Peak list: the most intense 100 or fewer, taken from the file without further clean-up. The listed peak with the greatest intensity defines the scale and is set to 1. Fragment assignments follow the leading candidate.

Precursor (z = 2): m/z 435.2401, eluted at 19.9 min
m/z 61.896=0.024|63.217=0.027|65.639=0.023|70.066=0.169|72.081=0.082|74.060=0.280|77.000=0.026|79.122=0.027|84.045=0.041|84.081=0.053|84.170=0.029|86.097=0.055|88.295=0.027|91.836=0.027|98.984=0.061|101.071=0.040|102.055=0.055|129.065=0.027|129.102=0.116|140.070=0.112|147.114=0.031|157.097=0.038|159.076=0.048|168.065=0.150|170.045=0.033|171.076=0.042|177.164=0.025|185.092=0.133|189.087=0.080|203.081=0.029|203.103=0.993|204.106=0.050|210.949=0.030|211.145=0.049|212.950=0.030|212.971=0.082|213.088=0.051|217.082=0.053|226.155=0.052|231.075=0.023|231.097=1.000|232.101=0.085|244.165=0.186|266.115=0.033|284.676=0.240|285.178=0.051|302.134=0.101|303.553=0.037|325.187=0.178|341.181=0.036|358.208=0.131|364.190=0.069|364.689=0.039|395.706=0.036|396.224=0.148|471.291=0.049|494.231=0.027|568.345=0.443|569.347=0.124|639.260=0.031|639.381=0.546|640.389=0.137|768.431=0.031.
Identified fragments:
147.114  y1
639.381  y5
768.431  y6
231.097  b2
129.102  y1-H2O
213.088  b2-H2O
74.060  a1
203.103  a2
84.045  immonium E-H2O
84.081  immonium K-NH3
86.097  immonium L/I
102.055  immonium E
204.106  a2 iso1
232.101  b2 iso1
640.389  y5 iso1
Best match: TEHLIEK
Probability correct: 75%
Precursor neutral mass: 868.466 Da

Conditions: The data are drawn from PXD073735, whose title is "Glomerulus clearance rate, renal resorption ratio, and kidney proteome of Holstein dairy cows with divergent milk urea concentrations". Origin (species): Bos taurus. Sample details: strain: German Holstein; material: kidney cortex and medulla; medium: total mixed ration, 15% crude protein. Protein cleavage by trypsin. The data come from Q Exactive HF.